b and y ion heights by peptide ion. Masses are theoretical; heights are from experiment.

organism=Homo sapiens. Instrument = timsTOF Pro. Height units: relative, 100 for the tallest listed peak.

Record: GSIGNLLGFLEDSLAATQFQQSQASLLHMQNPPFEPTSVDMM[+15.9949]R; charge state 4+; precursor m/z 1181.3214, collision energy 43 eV
429.209	72	b5
453.195	25	y3
476.715	82	y8²⁺
542.293	78	b6
655.377	34	b7
711.823	83	y12²⁺
712.399	87	b8
768.845	45	y13²⁺
832.874	44	y14²⁺
859.467	47	b9
952.423	23	y8
972.551	40	b10
1023.466	22	y17²⁺
1101.594	67	b11
1159.042	59	y20²⁺
1266.588	62	y22²⁺
1303.653	100	b13
1325.586	53	y11
1330.617	54	y23²⁺
1394.646	58	y24²⁺
1468.180	59	y25²⁺

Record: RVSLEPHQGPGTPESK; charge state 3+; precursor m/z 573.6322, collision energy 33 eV
410.227	60	b7²⁺
460.240	47	y4
474.257	100	b8²⁺
567.781	57	y11²⁺
585.336	44	b5
630.328	42	b12²⁺
682.388	61	b6
715.362	36	y7
772.384	44	y8
819.447	26	b7

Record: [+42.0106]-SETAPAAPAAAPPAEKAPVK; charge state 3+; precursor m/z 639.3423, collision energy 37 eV
343.234	62	y3
414.271	49	y4
420.253	39	y8²⁺
431.177	39	b4
468.779	75	y9²⁺
542.366	59	y5
623.861	54	y13²⁺
659.380	7	y14²⁺
671.409	100	y6
742.446	61	y7
743.425	44	y16²⁺
839.499	69	y8
936.551	89	y9
1007.588	37	y10
1078.625	69	y11
1149.663	13	y12
1246.715	37	y13
1317.753	6	y14

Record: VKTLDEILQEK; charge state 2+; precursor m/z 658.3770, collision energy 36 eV
228.171	77	b2
276.155	96	y2
329.218	82	b3
517.298	57	y4
686.372	100	b6
759.425	60	y6
874.452	54	y7
987.536	45	y8
1040.599	76	b9
1088.583	71	y9

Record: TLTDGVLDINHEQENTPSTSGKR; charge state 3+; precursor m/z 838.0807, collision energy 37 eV
366.704	98	y7²⁺
431.214	33	b4
538.770	100	y10²⁺
587.304	77	b6
654.825	8	b12²⁺
732.400	60	y7
735.850	77	y13²⁺
849.414	22	y15²⁺
906.927	82	y16²⁺
947.490	54	y9
963.469	77	y17²⁺
1041.514	48	y19²⁺
1042.542	77	b10
1099.028	76	y20²⁺
1105.514	91	b21²⁺
1149.552	88	y21²⁺
1308.643	42	b12
1470.693	21	y13

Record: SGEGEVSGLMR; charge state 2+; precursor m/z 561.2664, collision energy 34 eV
274.103	13	b3
306.159	18	y2
331.125	6	b4
419.243	15	y3
460.167	18	b5
476.265	15	y4
559.236	7	b6
563.297	97	y5
646.268	7	b7
662.365	76	y6
791.408	24	y7
848.429	100	y8
977.472	10	y9
1034.494	5	y10

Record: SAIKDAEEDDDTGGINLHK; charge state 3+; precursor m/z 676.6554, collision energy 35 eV
284.172	48	y2
422.706	49	b8²⁺
477.754	68	y9²⁺
511.299	69	y4
515.282	37	b5
535.267	8	y10²⁺
586.320	56	b6
645.770	87	b12²⁺
681.404	49	y6
715.362	50	b7
738.426	48	y7
814.855	67	y15²⁺
839.473	40	y8
844.405	23	b8
954.500	66	y9
959.432	100	b9
1069.527	51	y10
1074.459	37	b10
1189.485	19	b11